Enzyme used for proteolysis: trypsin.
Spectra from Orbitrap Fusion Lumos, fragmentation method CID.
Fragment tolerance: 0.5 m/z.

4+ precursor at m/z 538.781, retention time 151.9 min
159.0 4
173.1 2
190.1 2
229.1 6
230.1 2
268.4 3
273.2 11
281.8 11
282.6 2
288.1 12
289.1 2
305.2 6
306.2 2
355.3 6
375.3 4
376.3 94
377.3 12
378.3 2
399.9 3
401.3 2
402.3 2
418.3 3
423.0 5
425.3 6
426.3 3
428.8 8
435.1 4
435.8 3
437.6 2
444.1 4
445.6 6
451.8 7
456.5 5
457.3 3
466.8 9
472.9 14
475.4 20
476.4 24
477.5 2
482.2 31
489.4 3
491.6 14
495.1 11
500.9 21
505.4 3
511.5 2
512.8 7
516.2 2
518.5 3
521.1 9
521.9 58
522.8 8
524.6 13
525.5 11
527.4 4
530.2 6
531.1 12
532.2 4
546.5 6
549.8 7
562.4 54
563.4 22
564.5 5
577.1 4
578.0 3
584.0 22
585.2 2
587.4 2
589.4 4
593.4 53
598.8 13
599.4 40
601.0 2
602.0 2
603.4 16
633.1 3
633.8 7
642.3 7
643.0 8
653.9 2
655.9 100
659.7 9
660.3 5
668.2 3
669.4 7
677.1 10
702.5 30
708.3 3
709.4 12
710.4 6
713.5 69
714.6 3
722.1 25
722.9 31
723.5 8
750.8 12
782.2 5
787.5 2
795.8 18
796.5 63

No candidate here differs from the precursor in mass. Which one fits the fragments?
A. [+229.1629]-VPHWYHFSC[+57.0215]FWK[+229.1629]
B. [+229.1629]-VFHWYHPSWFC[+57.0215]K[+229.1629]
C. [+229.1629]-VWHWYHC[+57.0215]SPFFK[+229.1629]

(A)
Per candidate, the matched b and y ions number 21 for A, 14 for B and 7 for C.

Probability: 99%
Fragment assignments: 159.0 imm. W | 281.8 y2^2 | 376.3 y1 | 377.3 y1 M+1 | 428.8 b8^3 | 482.2 b9^3 | 562.4 y2 | 593.4 b11^3 | 598.8 b7^2 | 702.5 y8^2 | 709.4 y3 | 710.4 y3 M+1 | 713.5 b9-18^2 | 795.8 y9^2 or b10^2